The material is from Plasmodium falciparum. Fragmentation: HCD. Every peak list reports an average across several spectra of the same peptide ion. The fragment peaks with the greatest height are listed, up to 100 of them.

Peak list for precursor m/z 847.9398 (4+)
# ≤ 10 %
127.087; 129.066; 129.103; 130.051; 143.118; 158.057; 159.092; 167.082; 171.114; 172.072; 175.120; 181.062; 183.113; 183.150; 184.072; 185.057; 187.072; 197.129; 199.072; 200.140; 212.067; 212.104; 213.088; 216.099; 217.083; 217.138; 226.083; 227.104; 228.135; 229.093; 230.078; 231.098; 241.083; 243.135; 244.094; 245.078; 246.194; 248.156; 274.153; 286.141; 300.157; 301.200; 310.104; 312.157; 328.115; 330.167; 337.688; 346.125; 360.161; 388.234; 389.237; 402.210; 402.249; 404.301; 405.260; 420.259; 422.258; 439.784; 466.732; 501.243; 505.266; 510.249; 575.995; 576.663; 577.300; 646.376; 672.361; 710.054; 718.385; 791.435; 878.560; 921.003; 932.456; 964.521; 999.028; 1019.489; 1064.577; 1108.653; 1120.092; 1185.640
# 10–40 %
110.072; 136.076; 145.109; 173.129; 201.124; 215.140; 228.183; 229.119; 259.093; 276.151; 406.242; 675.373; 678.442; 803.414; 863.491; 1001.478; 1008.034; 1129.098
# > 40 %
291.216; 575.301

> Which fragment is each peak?
y(1) (291.216) | b(4) (575.301) | tag ion (145.109) | b(6) (803.414) | y(14)++ (1008.034) | y(11)++ (863.491) | b(1) (276.151) | int SI (201.124) | int ID (229.119) | int SI-CO (173.129) | int EE (259.093) | y(3) (678.442) | b(8)-H2O (1001.478) | y(2) (406.242) | int IE-CO (215.140) | y(16)++ (1129.098) | int EES-H2O (328.115) | b(7) (932.456) | y(11)+++ (575.995) | int ES-H2O (199.072) | y(15)++ (1064.577) | int IE (243.135) | int EE-H2O (241.083) | b(8) (1019.489) | b(2) (389.237) | a(1) (248.156) | y(5)++ (439.784) | int ESI-H2O (312.157) | int ESI (330.167) | y(13)++ (964.521) | int ES (217.083) | y(5) (878.560) | int IDA (300.157) | int ET (231.098) | y(16)-H2O++ (1120.092) | y(14)+++ (672.361) | y(2)-H2O (388.234) | int K[iTRAQ4plex]E (402.249) | int ET-H2O (213.088) | int DA (187.072) | int SI-H2O (183.113) | int DAV (286.141) | y(12)++ (921.003) | y(7) (1108.653) | y(15)+++ (710.054) | y(14)-H2O++ (999.028) | int EES (346.125) | int AV-CO (143.118) | int AV (171.114) | y(17)++ (1185.640)

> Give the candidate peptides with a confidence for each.
1) [iTRAQ4plex]-MIDAVEESIEISSDSK[iTRAQ4plex]EETESIK[iTRAQ4plex]DK[iTRAQ4plex] | 0.99

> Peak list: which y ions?
y1, y2, y3, y5, y7, y11, y12, y13, y14, y15, y16 and y17.

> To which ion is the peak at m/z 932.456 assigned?
That peak, m/z 932.456, is b(7): the first 7 residues (MIDAVEE), charge 1+.

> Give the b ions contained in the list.
b1, b2, b4, b6, b7 and b8.